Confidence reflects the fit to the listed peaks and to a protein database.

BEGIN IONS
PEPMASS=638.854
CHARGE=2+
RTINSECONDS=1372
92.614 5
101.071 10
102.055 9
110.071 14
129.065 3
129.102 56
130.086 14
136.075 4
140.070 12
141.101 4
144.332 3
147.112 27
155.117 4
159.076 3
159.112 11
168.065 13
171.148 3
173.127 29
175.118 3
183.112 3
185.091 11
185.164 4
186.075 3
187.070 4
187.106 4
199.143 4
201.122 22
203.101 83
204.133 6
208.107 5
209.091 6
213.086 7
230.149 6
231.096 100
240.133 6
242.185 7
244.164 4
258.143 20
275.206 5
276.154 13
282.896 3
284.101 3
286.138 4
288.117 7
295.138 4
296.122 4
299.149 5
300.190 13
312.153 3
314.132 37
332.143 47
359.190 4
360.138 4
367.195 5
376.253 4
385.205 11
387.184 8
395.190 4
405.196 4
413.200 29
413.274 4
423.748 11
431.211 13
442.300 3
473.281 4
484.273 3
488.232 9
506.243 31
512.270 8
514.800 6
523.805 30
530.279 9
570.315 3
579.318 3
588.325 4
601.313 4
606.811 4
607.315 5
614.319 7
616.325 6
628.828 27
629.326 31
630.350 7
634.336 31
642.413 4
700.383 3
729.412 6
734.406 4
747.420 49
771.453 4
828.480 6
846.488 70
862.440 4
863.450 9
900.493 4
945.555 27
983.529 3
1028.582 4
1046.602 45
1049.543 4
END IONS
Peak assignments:
147.11 → y1 +K
276.15 → y2 +E
405.20 → y3 +E
506.24 → y4 +T
634.34 → y5 +K
747.42 → y6 +I
846.49 → y7 +V
423.75 → y7^2+
945.56 → y8 +V
473.28 → y8^2+
1046.60 → y9 +T
523.81 → y9^2+
588.33 → y10^2+ +E
231.10 → b2 +TE
332.14 → b3 +T
431.21 → b4 +V
530.28 → b5 +V
771.45 → b7 +IK
129.10 → y1-18
130.09 → y1-17
258.14 → y2-18
387.18 → y3-18
488.23 → y4-18
616.33 → y5-18
729.41 → y6-18
828.48 → y7-18
514.80 → y9-18^2+
579.32 → y10-18^2+
213.09 → b2-18
314.13 → b3-18
413.20 → b4-18
512.27 → b5-18
983.53 → b9-18
203.10 → a2
171.15 → internal-VV-28
173.13 → internal-TV-28
183.11 → internal-TV-18
199.14 → internal-VV
201.12 → internal-TV
230.15 → internal-KT
242.19 → internal-IK
300.19 → internal-TVV
359.19 → internal-KTE
360.14 → internal-TEE
413.27 → internal-TVVI
442.30 → internal-VIKT
102.06 → imm(E)
Leading candidate: TETVVIKTEEK, probability 99%
Mods: none; Share of listed intensity explained: 74%; Bonds covered: 10 of 10; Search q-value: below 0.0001; Source protein: Keratin, type II cytoskeletal 8-like (LOC115583920, A0A671XHD7); Taxon: Sparus aurata; Measured neutral mass: 1275.693 Da; Order not shown by the fragments: none

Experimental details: The sample under study is from Sparus aurata. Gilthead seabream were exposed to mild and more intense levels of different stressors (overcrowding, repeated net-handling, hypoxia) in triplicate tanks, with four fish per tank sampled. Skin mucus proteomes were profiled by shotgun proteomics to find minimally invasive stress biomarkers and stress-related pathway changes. The sample: material: skin mucus; treatment: hypoxia. Digestion enzyme: trypsin. Instrument used: Q Exactive.